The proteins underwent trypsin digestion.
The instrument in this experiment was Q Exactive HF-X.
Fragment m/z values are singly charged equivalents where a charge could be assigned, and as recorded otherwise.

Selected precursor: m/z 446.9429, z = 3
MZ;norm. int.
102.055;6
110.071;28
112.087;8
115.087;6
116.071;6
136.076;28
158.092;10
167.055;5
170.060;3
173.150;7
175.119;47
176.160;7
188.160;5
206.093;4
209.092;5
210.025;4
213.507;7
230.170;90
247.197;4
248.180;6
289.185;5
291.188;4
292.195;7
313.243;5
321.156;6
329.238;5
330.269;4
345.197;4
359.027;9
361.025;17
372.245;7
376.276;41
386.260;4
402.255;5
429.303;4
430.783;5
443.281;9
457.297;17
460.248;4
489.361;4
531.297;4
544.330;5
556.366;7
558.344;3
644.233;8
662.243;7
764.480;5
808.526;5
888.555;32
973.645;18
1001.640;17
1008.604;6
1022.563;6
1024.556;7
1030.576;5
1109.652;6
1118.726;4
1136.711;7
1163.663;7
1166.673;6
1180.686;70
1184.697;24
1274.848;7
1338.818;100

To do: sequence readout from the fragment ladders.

With m/z 446.9429 and charge 3+, the precursor has a neutral mass of 1337.807 Da.

The y series goes from the C-terminus, and its starting value is water plus a proton (19.018):
y1 175.119: +156.101 = R
y 808.526: +633.407 = a gap (residues unknown)
y 1008.604: +200.078 = a gap consistent with A + E
MH+ - last y ion: 330.21 = T with the terminal +229.16

The b series is read from the N-terminus and starts from a proton (1.007):
b2 402.255: +401.248 = a gap consistent with A + T, after taking off the terminal +229.16
b3 531.297: +129.042 = E
b4 888.555: +357.258 = K(+229.16)
b5 1001.640: +113.085 = L/I
Interval from the last b ion to the full peptide (MH+ less H2O): 319.16 = a gap consistent with R + Y

Between the cleavages of b 402.255 and y 1008.604, by the precursor mass: 71.04 = A
Between the cleavages of b 1001.640 and y 175.119, by the precursor mass: 163.06 = Y

Result: [TMT6plex]-TAEK[TMT6plex]LYR, 1337.807 Da (calculated). The ladders do not distinguish L from I.

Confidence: very strong
Fragment ions:
immonium E	102.06
immonium R-NH3	112.09
immonium Y	136.08
y_1-NH3	158.09
y_1	175.12
tag ion	230.17
y_2-NH3	321.16
b_2	402.26
b_3	531.30
y_4	808.53
b_4	888.56
a_5	973.65
b_5	1001.64
y_6	1008.60
precursor	1338.82